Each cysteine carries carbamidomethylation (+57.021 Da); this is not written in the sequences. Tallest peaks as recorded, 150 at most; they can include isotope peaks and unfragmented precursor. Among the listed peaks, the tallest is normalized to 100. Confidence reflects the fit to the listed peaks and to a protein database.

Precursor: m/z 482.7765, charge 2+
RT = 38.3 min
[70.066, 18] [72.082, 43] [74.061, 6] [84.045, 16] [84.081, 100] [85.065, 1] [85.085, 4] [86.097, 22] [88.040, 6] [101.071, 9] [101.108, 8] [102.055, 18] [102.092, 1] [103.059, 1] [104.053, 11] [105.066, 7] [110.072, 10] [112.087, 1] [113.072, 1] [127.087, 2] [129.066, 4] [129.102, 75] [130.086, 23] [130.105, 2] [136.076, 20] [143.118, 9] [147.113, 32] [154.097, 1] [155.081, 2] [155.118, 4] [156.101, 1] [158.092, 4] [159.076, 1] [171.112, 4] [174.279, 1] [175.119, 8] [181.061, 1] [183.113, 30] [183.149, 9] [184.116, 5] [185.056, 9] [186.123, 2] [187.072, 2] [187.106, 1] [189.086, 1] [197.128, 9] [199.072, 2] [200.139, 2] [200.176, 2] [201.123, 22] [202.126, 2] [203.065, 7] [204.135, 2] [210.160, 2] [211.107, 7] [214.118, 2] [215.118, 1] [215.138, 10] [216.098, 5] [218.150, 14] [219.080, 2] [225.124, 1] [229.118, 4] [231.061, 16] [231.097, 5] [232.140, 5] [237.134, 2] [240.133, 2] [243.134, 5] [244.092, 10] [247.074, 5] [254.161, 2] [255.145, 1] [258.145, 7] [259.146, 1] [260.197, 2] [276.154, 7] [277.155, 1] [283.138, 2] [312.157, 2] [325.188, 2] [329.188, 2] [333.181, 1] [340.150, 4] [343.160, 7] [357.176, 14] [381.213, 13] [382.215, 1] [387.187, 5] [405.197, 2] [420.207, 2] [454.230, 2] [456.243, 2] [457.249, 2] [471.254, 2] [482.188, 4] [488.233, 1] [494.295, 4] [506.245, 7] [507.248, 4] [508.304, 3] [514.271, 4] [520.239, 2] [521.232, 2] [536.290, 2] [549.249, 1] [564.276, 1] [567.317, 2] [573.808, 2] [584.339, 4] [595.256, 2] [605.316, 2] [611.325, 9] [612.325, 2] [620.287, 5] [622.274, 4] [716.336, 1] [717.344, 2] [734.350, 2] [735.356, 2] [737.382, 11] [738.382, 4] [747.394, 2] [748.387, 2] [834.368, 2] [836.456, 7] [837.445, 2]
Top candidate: KVNEIYAK 99%
Formula: C44H73N11O13; Calculated mass: 963.5389 Da; Mass error: -0.5 ppm; Matched intensity: 55%; Bond coverage: 6 of 7
Marked peaks: Imm-K-NH3 at 84.081, y1-H2O at 129.102, Imm-V at 72.082, y1 at 147.113, y1-NH3 at 130.086, Imm-L/I at 86.097, y2-NH3 at 201.123, Imm-Y at 136.076, Imm-E at 102.055, Imm-E-H2O at 84.045, int(NEI) at 357.176, y2 at 218.150, y3 at 381.213, y6 at 737.382, a1 at 101.108, int(VNE) at 343.160, y7 at 836.456, y4 at 494.295, Imm-K-NH3 isotope at 85.085, b5 at 584.339, y6 isotope at 738.382, b2-H2O at 210.160, y2-H2O at 200.139, b6 at 747.394, b4-NH3 at 454.230, a2 at 200.176, y2-NH3 isotope at 202.126, int(NEIY) at 520.239, b5-NH3 at 567.317, b4 at 471.254, int(VNEI) at 456.243, b3-NH3 at 325.188, y1-H2O isotope at 130.105, y3 isotope at 382.215, Imm-E isotope at 103.059

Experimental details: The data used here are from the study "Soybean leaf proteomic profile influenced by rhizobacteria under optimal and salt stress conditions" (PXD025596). The biological source of the sample is Glycine max. The sample was digested using trypsin. The instrument in this experiment was Q Exactive HF.